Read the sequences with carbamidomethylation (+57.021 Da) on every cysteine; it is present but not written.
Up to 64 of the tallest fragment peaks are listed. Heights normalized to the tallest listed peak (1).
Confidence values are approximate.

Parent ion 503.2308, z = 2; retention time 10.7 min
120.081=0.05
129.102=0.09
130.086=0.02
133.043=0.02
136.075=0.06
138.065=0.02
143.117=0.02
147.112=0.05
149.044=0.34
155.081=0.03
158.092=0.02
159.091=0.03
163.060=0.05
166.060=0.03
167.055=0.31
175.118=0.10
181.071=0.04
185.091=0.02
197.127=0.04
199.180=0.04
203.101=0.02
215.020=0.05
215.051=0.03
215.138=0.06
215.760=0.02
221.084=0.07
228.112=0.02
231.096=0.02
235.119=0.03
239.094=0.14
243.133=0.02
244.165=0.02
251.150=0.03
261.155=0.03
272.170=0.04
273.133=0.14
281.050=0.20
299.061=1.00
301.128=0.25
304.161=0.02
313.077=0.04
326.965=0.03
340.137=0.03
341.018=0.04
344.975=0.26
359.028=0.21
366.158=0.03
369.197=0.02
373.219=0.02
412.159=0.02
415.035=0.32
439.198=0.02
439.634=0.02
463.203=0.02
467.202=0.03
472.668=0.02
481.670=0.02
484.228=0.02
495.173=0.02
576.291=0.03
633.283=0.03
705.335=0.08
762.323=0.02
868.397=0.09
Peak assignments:
133.043: imm C(cam)
136.075: imm Y
158.092: y1-NH3
175.118: y1
273.133: a2
301.128: b2
412.159: b3-H2O
463.203: y3
576.291: y4
705.335: y5
868.397: y6
Candidates, best first:
* HYELCQR (confident)
PTMs: only the fixed ones
Formula: C42H64N14O13S
Theoretical neutral mass: 1004.4498 Da
Precursor error: -2.7 ppm
Bond coverage: 5 of 6
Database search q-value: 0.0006
Source protein: Mucin-2 (Fcgbpl1, E9PVG8)
Location: 723-729
Species: Mus musculus
Measured neutral mass: 1004.447 Da
Specificity: one end was not made by the enzyme
Order not fixed by the main ion series: C5-Q6

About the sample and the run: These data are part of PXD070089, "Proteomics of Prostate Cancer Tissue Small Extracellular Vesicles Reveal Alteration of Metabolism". Taxon: Mus musculus. Proteins were subjected to digestion with trypsin. Spectra from Q Exactive HF, fragmentation method HCD.